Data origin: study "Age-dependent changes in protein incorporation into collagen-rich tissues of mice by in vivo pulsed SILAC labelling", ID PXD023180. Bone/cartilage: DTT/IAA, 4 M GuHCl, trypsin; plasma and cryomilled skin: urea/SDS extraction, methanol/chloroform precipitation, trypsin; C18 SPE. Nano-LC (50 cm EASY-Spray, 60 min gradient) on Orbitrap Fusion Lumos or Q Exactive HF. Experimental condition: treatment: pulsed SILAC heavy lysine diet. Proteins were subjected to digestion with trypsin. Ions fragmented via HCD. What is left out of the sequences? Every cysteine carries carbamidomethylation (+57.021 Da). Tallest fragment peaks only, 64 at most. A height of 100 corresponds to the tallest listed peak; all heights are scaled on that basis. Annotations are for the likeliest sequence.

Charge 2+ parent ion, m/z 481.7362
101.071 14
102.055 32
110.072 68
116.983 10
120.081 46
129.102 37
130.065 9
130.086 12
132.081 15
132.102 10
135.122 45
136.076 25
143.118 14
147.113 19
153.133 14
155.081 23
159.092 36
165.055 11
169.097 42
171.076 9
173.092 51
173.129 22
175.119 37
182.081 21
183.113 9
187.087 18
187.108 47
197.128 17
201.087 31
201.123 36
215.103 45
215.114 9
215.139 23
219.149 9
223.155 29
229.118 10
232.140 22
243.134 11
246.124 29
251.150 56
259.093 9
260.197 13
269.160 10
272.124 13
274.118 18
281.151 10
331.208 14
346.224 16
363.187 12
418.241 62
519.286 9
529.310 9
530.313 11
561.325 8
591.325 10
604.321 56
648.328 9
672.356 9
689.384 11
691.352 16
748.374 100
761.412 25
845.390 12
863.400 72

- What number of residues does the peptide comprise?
  Peptide length = 9 residues.

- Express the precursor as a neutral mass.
  From (m/z − 1.00728) × 2 we get 961.458 Da.

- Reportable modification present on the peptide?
  No modification to report.

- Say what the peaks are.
  175.119 (y(1) +R), 232.140 (y(2) +G), 331.208 (y(3) +V), 418.241 (y(4) +S), 604.321 (y(5) +W), 691.352 (y(6) +S), 748.374 (y(7) +G), 863.400 (y(8) +D), 215.103 (b(2) +VD), 272.124 (b(3) +G), 215.114 (y(2)-NH3), 845.390 (y(8)-H2O), 187.108 (a(2)), 159.092 (imm(W))

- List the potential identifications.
  VDGSWSVGR [firm]

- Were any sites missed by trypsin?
  The peptide contains none.

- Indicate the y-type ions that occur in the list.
  y1, y2, y3, y4, y5, y6, y7 and y8.

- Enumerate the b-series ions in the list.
  b2 and b3.